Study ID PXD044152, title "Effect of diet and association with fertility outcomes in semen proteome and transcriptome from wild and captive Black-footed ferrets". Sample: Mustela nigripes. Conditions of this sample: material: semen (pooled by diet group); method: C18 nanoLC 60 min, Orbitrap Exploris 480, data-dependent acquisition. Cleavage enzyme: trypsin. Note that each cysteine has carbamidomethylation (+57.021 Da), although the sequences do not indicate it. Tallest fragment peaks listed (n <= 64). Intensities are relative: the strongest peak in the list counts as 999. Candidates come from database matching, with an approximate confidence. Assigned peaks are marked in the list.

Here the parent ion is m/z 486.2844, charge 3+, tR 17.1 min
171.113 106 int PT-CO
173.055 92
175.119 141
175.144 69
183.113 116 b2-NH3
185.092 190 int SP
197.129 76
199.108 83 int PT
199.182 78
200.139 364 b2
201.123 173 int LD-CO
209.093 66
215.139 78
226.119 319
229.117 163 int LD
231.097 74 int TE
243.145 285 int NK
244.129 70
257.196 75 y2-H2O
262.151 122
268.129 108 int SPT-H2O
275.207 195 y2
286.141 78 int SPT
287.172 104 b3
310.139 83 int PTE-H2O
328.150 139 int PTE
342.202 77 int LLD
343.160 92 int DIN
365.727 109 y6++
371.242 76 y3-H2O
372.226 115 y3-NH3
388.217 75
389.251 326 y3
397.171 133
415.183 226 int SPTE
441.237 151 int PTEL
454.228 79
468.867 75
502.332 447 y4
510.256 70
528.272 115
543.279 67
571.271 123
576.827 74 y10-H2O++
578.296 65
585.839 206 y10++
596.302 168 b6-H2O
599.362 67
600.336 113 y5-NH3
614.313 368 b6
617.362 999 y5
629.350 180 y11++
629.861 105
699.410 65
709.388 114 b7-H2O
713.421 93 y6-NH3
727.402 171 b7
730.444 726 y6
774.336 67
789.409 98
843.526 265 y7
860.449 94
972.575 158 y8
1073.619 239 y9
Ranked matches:
- AKSPTELLDINKK (prob. 99%)
Modifications: none | Chemical formula: C64H113N17O21 | Calculated mass: 1455.8297 Da | Backbone bonds with an ion: 10 of 12 | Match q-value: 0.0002 | Order not fixed by the main ion series: A1-K2